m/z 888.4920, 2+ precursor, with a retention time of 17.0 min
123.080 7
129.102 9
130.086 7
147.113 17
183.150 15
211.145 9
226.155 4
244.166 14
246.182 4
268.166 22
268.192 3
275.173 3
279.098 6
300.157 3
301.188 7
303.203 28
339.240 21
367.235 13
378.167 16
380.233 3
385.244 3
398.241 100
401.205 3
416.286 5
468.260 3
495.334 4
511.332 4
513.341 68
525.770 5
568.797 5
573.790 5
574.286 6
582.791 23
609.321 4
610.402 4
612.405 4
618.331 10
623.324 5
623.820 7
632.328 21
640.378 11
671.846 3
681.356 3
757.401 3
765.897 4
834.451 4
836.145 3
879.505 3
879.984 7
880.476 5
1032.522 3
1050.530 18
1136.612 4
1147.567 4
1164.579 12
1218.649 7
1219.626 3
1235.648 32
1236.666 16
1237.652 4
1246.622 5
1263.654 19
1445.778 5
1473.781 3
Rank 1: QIRIEGHTDNVPIGVK
Certainty: 99%
Mods: none
Explained intensity: 63%
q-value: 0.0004
From protein: OmpA-like domain-containing protein (NITMOv2_2507, A0A0K2GD97)
Position in protein: 421-436
Organism: Nitrospira moscoviensis
Measured neutral mass: 1774.969 Da
Annotated peaks: y1-H2O = 129.102 | y1-NH3 = 130.086 | y1 = 147.113 | internal-PI-CO = 183.150 | internal-PI = 211.145 | y2 = 246.182 | internal-PIG = 268.166 | internal-IEG = 300.157 | y3 = 303.203 | internal-VPIG = 367.235 | b3-H2O = 380.233 | y4 = 416.286 | b8^2+ = 468.260 | b4 = 511.332 | y5 = 513.341 | b9^2+ = 525.770 | y11^2+ = 568.797 | b10-H2O^2+ = 573.790 | b10-NH3^2+ = 574.286 | b10^2+ = 582.791 | y6 = 612.405 | b11-H2O^2+ = 623.324 | b11-NH3^2+ = 623.820 | b11^2+ = 632.328 | b5 = 640.378 | b12-H2O^2+ = 671.846 | y13-NH3^2+ = 681.356 | b14-NH3^2+ = 757.401 | b14^2+ = 765.897 | b7 = 834.451 | precursor-NH3^2+ = 879.984 | b9-H2O = 1032.522 | b9 = 1050.530 | y11 = 1136.612 | b10-NH3 = 1147.567 | b10 = 1164.579 | a11 = 1235.648 | b11-NH3 = 1246.622 | b11 = 1263.654 | a13 = 1445.778 | b13 = 1473.781

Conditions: Organism: Nitrospira moscoviensis. Sample conditions: strain: M-1; genome: NZ_CP011801.1; material: cells; medium: NOB mineral salts medium with nitrite; setting: membrane bioreactor, steady state; extract: membrane protein fraction (DDM solubilised). Proteins were subjected to digestion with trypsin. What were the spectra measured on? Q Exactive.